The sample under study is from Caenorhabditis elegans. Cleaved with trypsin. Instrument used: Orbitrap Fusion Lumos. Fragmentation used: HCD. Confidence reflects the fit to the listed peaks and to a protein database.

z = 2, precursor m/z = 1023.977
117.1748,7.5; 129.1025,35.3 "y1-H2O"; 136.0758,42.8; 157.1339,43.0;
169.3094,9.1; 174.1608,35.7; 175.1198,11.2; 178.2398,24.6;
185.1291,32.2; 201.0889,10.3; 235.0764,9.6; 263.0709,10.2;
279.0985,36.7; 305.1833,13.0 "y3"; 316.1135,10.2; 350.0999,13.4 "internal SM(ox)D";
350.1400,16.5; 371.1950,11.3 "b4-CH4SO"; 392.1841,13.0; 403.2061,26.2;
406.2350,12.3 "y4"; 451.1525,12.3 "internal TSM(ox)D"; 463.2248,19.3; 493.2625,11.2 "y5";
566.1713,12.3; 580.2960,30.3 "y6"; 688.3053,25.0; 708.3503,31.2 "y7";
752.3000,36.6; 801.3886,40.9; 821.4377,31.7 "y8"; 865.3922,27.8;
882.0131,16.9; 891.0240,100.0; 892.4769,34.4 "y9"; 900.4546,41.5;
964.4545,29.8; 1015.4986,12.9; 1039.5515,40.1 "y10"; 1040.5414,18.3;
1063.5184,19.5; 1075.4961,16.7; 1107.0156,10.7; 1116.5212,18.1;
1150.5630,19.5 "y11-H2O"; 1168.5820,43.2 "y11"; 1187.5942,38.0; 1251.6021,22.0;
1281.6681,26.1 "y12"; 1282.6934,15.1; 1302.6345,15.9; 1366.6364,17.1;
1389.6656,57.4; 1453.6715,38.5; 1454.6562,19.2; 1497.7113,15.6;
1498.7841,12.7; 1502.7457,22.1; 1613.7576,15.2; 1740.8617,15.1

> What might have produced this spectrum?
{"VTSM(ox)DSELEFAIQSSTTGK": "confident, 99%"}

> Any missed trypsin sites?
No, none.